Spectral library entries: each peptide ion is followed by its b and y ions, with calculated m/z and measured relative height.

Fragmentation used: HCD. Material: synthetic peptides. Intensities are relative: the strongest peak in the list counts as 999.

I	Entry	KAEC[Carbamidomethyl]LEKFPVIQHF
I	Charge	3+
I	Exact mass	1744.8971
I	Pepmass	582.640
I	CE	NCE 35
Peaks
166.086=322 "y1+"
200.139=113 "b2+"
303.145=999 "y2+"
329.182=97 "b3+"
370.708=725 "y6++"
430.221=16 "b7++"
431.204=161 "y3+"
444.242=97 "y7++"
489.213=97 "b4+"
503.755=209 "b8++"
544.288=338 "y4+"
552.281=64 "b9++"
601.816=81 "b10++"
602.297=177 "b5+"
643.356=161 "y5+"
658.358=32 "b11++"
709.368=16 "y11++"
722.387=81 "b12++"
731.339=290 "b6+"
740.409=612 "y6+"
809.408=32 "y13++"
859.434=177 "b7+"
887.477=81 "y7+"
1006.503=64 "b8+"
1015.572=16 "y8+"

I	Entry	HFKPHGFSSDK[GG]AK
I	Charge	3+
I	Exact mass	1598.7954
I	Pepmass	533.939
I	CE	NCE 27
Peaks
147.113=280 "y1+"
285.135=260 "b2+"
324.174=999 "b5++"
352.685=300 "b6++"
426.219=370 "b7++"
460.288=220 "y3+"
469.735=110 "b8++"
513.251=80 "b9++"
545.767=110 "y9++"
570.765=190 "b10++"
594.294=300 "y10++"
647.341=110 "b5+"
658.341=290 "y11++"
662.347=130 "y5+"
691.834=160 "b11++"
727.352=250 "b12++"
731.875=809 "y12++"
749.379=460 "y6+"
896.447=230 "y7+"
953.469=629 "y8+"

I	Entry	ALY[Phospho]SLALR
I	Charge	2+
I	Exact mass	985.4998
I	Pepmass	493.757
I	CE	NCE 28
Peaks
175.119=80 "y1+"
185.128=190 "b2+"
288.203=60 "y2+"
359.240=140 "y3+"
428.158=120 "b3+"
458.239=420 "y7++"
472.324=80 "y4+"
515.190=40 "b4+"
559.356=330 "y5+"
628.274=10 "b5+"
699.311=10 "b6+"
802.386=999 "y6+"
915.470=50 "y7+"

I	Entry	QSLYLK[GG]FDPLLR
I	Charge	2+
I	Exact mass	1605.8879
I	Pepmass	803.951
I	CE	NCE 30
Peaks
175.119=160 "y1+"
216.098=150 "b2+"
329.182=200 "b3+"
492.245=60 "b4+"
498.340=999 "y4+"
501.790=80 "y7++"
558.332=180 "y8++"
613.367=230 "y5+"
639.864=120 "y9++"
696.406=50 "y10++"
760.435=679 "y6+"
847.467=40 "b6+"
1002.573=679 "y7+"
1115.657=490 "y8+"
1278.720=270 "y9+"
1391.805=60 "y10+"

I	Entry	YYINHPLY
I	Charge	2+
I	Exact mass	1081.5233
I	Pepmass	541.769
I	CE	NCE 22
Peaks
182.081=250 "y1+"
295.165=40 "y2+"
327.134=470 "b2+"
392.218=100 "y3+"
394.690=70 "b6++"
440.218=30 "b3+"
451.232=200 "b7++"
460.237=40 "y7++"
529.277=50 "y4+"
554.261=10 "b4+"
643.320=230 "y5+"
691.320=60 "b5+"
756.404=999 "y6+"
788.373=50 "b6+"
901.457=190 "b7+"
919.467=260 "y7+"

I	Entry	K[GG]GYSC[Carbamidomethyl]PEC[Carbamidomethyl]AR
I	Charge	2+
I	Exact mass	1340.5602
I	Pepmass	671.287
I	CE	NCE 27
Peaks
175.119=80 "y1+"
300.167=230 "b2+"
463.230=480 "b3+"
550.262=190 "b4+"
632.282=999 "y5+"
710.293=420 "b5+"
792.313=529 "y6+"
879.345=759 "y7+"
1042.408=639 "y8+"
1099.430=569 "y9+"

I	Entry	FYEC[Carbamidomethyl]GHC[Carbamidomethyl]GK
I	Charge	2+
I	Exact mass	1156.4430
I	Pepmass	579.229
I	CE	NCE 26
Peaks
204.134=70 "y2+"
311.139=390 "b2+"
359.642=40 "y6++"
364.165=190 "y3+"
424.163=150 "y7++"
440.182=90 "b3+"
501.224=90 "y4+"
505.695=430 "y8++"
558.245=240 "y5+"
600.212=40 "b4+"
718.276=480 "y6+"
794.293=50 "b6+"
847.319=999 "y7+"
954.323=80 "b7+"
1010.382=200 "y8+"
1011.345=80 "b8+"

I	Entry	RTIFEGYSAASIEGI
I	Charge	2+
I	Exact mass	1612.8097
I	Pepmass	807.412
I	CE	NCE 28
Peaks
132.102=359 "y1+"
189.123=292 "y2+"
318.166=471 "y3+"
371.240=146 "b3+"
431.250=146 "y4+"
434.222=56 "b7++"
477.738=112 "b8++"
513.256=292 "b9++"
518.309=225 "b4+"
548.775=528 "b10++"
589.319=90 "y6+"
592.291=427 "b11++"
647.351=314 "b5+"
648.833=56 "b12++"
660.356=90 "y7+"
704.373=225 "b6+"
713.354=101 "b13++"
747.388=56 "y8+"
867.436=595 "b7+"
954.468=382 "b8+"
1025.505=528 "b9+"
1096.542=999 "b10+"
1183.574=977 "b11+"
1296.658=977 "b12+"
1425.701=247 "b13+"
1482.722=135 "b14+"